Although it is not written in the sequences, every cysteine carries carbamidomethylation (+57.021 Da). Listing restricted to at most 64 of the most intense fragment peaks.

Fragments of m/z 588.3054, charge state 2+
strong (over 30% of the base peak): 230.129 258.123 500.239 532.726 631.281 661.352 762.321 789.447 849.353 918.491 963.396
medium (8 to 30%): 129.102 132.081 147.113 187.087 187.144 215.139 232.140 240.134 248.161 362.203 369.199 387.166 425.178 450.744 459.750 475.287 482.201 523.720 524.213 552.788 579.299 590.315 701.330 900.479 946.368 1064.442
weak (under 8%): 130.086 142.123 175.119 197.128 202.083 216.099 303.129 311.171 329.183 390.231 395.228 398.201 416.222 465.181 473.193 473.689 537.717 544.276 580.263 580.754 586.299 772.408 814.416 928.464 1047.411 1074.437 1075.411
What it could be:
1. AWEKADINTK (0.99)
Modified residues: none
Chemical formula: C52H82N14O17
Precursor error: -1.7 ppm
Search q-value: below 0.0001
Ion assignments: y(8) 918.491, b(2) 258.123, y(7) 789.447, y(6) 661.352, a(2) 230.129, y(1)-H2O 129.102, y(9) 2+ 552.788, y(4) 475.287, y(2) 248.161, y(8)-H2O 2+ 450.744, y(8)-H2O 900.479, y(5) 590.315, y(3) 362.203, y(1) 147.113, b(6) 701.330, precursor-H2O 2+ 579.299, y(8) 2+ 459.750, b(3) 387.166, b(7) 814.416, int. EKA-H2O 311.171, b(5) 586.299, y(7) 2+ 395.228, y(1)-NH3 130.086, y(9)-NH3 2+ 544.276, int. EKA 329.183

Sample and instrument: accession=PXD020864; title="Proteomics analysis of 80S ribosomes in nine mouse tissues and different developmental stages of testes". The analysed material came from Mus musculus. Recorded for this sample: material: kidney; time: adult; extract: 80S ribosome (monosome) proteins. Proteolytic enzyme: trypsin. Measured on Orbitrap Fusion Lumos (HCD).